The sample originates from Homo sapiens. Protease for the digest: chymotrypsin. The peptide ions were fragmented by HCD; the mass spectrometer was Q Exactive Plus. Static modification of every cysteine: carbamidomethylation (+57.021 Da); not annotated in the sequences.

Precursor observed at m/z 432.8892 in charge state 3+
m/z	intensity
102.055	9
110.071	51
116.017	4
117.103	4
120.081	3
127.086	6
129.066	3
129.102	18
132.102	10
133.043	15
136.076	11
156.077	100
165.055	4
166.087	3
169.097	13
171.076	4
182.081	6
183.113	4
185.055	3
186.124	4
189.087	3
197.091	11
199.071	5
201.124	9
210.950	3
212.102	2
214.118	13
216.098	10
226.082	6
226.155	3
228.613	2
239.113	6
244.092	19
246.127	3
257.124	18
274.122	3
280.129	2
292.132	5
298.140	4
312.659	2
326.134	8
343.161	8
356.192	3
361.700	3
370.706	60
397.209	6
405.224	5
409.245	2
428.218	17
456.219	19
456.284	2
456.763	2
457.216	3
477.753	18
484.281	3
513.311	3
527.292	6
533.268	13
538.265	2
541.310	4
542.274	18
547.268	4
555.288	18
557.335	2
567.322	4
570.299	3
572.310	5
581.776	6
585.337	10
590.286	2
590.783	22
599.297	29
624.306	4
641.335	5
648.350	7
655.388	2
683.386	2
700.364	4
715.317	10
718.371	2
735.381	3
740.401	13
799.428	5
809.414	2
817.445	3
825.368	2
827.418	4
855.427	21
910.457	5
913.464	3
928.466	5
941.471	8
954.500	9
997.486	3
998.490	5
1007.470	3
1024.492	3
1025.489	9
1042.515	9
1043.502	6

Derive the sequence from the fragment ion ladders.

Precursor at m/z 432.8892 and 3+, hence neutral mass 1295.646 Da.

y ions read from the C-terminal end; the starting point is water plus a proton (19.018):
y1 156.077: +137.059 = H
y2 257.124: +101.047 = T
y3 356.192: +99.068 = V
y5 641.335: +285.143 = a gap that may be E + R, or V + W (this step gives no order)
y6 740.401: +99.066 = V
y7 855.427: +115.026 = D
y8 954.500: +99.073 = V
Remainder from the last y ion to MH+: 342.15 = a gap, not read here

b ions: N-terminus first, starting mass one proton (1.007):
b2 214.118: +213.111 = a gap that may be G + R, or N + V (this step gives no order)
b3 343.161: +129.043 = E
b(n) 941.471: +598.310 = a gap, not read here
Final b -> MH+ less water: 337.17 = a gap, not read here

Partial sequence: [gap 213.111]EVDV[gap 285.143]VTH.

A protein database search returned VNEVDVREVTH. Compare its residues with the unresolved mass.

213.111 = VN (calculated 213.111)
285.143 = RE (calculated 285.144)
The peptide's calculated mass is 1295.647 Da.

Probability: 0.99
Fragment assignments: 156.08 = y1, 257.12 = y2, 129.07 = y2++, 356.19 = y3, 641.34 = y5, 740.40 = y6, 370.71 = y6++, 855.43 = y7, 428.22 = y7++, 954.50 = y8, 477.75 = y8++, 542.27 = y9++, 599.30 = y10++, 214.12 = b2, 343.16 = b3, 941.47 = b8, 239.11 = y2-H2O, 624.31 = y5-NH3, 312.66 = y5-NH3++, 361.70 = y6-H2O++, 533.27 = y9-H2O++, 590.29 = y10-H2O++, 590.78 = y10-NH3++, 197.09 = b2-NH3, 326.13 = b3-NH3, 186.12 = a2, 183.11 = int(VT-H2O), 201.12 = int(VT), 216.10 = int(NE-CO), 226.08 = int(NE-H2O), 244.09 = int(NE), 102.06 = E immonium, 110.07 = H immonium